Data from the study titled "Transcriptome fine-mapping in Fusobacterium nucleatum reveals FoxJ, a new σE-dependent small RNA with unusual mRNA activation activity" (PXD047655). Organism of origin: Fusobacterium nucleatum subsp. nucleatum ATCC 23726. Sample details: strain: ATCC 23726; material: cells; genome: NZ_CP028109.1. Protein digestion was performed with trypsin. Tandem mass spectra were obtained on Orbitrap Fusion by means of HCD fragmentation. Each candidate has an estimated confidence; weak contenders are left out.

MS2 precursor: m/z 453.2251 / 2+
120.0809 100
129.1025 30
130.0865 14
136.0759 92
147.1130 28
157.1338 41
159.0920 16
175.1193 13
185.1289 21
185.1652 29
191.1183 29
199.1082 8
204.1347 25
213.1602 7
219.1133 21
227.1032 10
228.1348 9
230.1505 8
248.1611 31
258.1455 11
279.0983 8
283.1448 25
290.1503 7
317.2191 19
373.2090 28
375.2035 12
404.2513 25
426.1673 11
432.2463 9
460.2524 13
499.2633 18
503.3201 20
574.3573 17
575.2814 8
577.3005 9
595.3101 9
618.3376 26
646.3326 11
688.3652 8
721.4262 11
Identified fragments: [(120.0809, "F immonium"), (129.1025, "y1-H2O"), (130.0865, "y1-NH3"), (136.0759, "Y immonium"), (147.1130, "y1"), (204.1347, "y2"), (283.1448, "a2"), (317.2191, "y3"), (426.1673, "internal FYD"), (432.2463, "y4"), (577.3005, "y5-H2O"), (595.3101, "y5")]
Call: YFYDLGK [99%]
PTMs: none
Calculated mass: 904.4331 Da
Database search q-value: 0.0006
Precursor neutral mass: 904.436 Da
Probably mixed in: LAFAVGVTK, charge 2, m/z 453.28; its peaks: b2 185.1289, y2 248.1611, y4 404.2513, y5 503.3201, y6 574.3573, y7 721.4262